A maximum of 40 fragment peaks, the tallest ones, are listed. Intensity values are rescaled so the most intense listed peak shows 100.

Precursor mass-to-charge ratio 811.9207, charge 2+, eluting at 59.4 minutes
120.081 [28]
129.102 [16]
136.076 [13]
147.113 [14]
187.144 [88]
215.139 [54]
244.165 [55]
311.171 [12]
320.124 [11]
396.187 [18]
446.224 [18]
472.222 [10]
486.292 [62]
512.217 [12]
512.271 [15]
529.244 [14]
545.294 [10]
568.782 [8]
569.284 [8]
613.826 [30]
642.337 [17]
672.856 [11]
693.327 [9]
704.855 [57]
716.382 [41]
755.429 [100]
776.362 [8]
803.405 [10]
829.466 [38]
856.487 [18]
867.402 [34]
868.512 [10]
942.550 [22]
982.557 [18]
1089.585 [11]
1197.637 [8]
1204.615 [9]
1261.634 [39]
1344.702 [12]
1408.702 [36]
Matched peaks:
147.113: y1 +K
486.292: y4 +PLE
716.382: y6 +TE
829.466: y7 +L
942.550: y8 +L
1089.585: y9 +M[+15.9949]
545.294: y9++
1204.615: y10 +D
1261.634: y11 +G
1408.702: y12 +F
704.855: y12++
215.139: b2 +TI
129.102: y1-H2O
1197.637: y11-CH4SO
1344.702: y12-CH4SO
672.856: y12-CH4SO++
776.362: b7-H2O
187.144: a2
803.405: p-NH3++
320.124: internal-FGD
120.081: immonium F
Match: TIFGDM[+15.9949]LLTEPLEK
Confidence: confident, 99%
Modified residues: oxidation on M6
Elemental formula: C73H119N15O24S
Precursor error: -0.3 ppm
Share of listed intensity explained: 58%
Cleavages seen: 9 of 13
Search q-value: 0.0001
Protein match: 1-phosphatidylinositol 4,5-bisphosphate phosphodiesterase beta-2 (PLCB2, Q00722)
Position in protein: 426-439
Order not shown by the fragments: T1-I2, T9-E10, P11-E13

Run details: The material is from Homo sapiens. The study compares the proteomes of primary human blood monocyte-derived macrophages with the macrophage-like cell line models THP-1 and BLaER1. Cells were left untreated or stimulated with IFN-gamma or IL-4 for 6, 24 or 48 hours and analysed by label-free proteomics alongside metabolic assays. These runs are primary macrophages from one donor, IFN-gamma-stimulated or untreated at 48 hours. Cells lysed in RIPA buffer with protease and phosphatase inhibitors; 25 µg protein digested with the iST kit (trypsin, 2 h) on a PreON robot; label-free LC-MS/MS on an Orbitrap Exploris 480. Sample conditions: material: PBMC-derived macrophages; treatment: IFN-gamma; dose: 10 ng/mL; time: 48 h; medium: RPMI-1640 with 5% human serum and M-CSF. The peptides result from digestion with trypsin. The fragmentation method was HCD, and the measurements were made on Orbitrap Exploris 480.